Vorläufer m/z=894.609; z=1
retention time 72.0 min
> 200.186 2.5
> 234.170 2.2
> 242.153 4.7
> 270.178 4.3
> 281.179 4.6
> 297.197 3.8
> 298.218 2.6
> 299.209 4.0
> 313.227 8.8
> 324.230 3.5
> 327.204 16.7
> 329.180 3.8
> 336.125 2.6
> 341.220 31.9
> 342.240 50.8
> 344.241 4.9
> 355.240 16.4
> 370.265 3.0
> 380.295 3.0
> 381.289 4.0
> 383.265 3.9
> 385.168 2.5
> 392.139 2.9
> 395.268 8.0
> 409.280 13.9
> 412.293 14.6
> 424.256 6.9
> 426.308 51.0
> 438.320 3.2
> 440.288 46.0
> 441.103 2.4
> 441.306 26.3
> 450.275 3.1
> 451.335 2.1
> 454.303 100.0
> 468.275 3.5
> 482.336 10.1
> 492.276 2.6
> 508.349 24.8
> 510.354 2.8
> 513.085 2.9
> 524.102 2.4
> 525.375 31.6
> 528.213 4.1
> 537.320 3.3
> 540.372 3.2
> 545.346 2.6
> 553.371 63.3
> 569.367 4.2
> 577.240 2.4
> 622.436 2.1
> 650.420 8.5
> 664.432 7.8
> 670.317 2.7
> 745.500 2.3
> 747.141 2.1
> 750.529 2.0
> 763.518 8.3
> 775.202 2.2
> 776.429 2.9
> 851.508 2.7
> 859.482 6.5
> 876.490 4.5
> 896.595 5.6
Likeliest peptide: LLAGVVPLL
How sure: 60%
Next best: LAGLVVPLL (prob. 30%)
Marked peaks for the leading candidate: internal LAG 242.153, b3 298.218, y3-H2O 324.230, internal AGVV 327.204, internal LAGV 341.220, y3 342.240, b4 355.240, internal VVPL 409.280, a5 426.308, y4 441.306, b5 454.303, a6 525.375, y5 540.372, b6 553.371, a7 622.436, b7 650.420, b8-H2O 745.500, b8 763.518

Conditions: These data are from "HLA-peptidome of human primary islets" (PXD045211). In terms of species, the sample is from Homo sapiens. Note that the peptides were measured with no protease digestion. The instrument was timsTOF SCP.